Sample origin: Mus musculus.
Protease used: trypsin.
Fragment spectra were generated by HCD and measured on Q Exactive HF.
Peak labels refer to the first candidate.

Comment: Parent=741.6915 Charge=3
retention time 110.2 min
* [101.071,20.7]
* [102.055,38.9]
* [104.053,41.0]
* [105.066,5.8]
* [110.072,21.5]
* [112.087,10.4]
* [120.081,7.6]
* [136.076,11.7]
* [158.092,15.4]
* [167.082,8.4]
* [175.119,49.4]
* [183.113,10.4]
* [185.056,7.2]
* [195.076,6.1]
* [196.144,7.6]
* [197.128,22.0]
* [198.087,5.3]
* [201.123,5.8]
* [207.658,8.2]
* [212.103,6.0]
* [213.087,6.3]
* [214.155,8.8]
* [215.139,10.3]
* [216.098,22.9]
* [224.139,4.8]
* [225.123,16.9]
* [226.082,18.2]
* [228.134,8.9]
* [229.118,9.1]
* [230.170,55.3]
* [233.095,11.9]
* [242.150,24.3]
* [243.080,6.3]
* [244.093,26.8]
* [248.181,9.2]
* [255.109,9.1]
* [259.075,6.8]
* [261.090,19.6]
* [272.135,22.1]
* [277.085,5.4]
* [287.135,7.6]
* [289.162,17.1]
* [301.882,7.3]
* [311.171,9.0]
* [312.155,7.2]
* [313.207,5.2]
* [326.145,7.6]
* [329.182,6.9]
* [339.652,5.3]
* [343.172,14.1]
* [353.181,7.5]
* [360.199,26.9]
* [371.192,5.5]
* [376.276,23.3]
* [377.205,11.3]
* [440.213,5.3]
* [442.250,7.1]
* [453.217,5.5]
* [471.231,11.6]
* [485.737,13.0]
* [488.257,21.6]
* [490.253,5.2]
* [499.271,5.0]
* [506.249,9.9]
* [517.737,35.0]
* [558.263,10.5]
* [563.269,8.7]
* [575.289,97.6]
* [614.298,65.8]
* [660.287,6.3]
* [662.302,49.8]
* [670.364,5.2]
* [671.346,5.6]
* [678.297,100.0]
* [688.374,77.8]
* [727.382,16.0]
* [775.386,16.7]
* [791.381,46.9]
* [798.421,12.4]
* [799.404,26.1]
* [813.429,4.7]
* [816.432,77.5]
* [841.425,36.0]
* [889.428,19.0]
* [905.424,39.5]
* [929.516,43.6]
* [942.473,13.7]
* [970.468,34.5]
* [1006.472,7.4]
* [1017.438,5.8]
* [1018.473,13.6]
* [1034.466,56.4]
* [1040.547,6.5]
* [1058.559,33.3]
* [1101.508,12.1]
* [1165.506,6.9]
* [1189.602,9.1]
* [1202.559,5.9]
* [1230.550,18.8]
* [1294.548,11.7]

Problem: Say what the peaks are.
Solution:
175.119  y1+ +R
289.162  y2+ +N
360.199  y3+ +A
488.257  y4+ +Q
575.289  y5+ +S
688.374  y6+ +L
816.432  y7+ +Q
929.516  y8+ +I
1058.559  y9+ +E
1189.602  y10+ +M
377.205  b1+ +(tmt)-M(ox)
506.249  b2+ +E
563.269  b3+ +G
678.297  b4+ +D
791.381  b5+ +L
905.424  b6+ +N
1034.466  b7+ +E
1165.506  b8+ +M
1294.548  b9+ +E
158.092  y1-NH3+
272.135  y2-NH3+
343.172  y3-NH3+
471.231  y4-NH3+
558.263  y5-NH3+
670.364  y6-H2O+
671.346  y6-NH3+
798.421  y7-H2O+
799.404  y7-NH3+
1040.547  y9-H2O+
442.250  b2-CH4SO+
499.271  b3-CH4SO+
614.298  b4-CH4SO+
660.287  b4-H2O+
727.382  b5-CH4SO+
841.425  b6-CH4SO+
970.468  b7-CH4SO+
1017.438  b7-NH3+
1101.508  b8-CH4SO+
1230.550  b9-CH4SO+
1006.472  a7+
183.113  LS-H2O internal
198.087  SQ-H2O internal
201.123  LS internal
214.155  IQ-CO internal
216.098  SQ internal
226.082  NE-H2O internal
228.134  LN internal
229.118  DL internal
233.095  EM-CO internal
242.150  IQ internal
243.080  EM-H2O internal
244.093  NE internal
261.090  EM internal
287.135  SQA internal
311.171  QLS-H2O internal
329.182  QLS internal
353.181  EIQ-H2O internal
371.192  EIQ internal
101.071  imm Q
102.055  imm E
104.053  imm M
112.087  imm R-NH3
230.170  tag ion

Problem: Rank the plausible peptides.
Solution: (tmt)-M(ox)EGDLNEMEIQLSQANR
Probability correct: 99%